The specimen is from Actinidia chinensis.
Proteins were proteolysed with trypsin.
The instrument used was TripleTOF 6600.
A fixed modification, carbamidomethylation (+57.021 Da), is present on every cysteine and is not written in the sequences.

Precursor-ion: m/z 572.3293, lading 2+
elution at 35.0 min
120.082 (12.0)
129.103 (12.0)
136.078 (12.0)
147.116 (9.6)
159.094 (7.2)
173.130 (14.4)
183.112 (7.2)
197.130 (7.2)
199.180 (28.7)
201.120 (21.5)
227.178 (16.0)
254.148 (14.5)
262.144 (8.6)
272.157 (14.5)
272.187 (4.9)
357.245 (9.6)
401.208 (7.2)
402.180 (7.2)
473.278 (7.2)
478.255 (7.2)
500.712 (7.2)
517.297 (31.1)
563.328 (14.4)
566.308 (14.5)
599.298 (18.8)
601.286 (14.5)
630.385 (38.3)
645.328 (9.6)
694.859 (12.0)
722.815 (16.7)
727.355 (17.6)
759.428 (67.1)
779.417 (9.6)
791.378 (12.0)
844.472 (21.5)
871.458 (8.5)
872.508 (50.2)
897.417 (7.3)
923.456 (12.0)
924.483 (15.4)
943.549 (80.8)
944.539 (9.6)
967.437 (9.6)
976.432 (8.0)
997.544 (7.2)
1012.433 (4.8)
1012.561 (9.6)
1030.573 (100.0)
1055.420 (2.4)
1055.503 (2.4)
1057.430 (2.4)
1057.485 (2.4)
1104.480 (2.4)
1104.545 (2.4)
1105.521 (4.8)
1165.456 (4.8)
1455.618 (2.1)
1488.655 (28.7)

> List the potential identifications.
ISALELGEALK - probable, 90%

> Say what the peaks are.
y10: 1030.573
y9: 943.549
y7: 759.428
y8: 872.508
y6: 630.385
y5: 517.297
b2: 201.120
b3-H2O: 254.148
b3: 272.157
a2: 173.130
parent-H2O^2: 563.328
y1-H2O: 129.103
y10-H2O: 1012.561
b2-H2O: 183.112
b10: 997.544

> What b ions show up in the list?
b2, b3 and b10.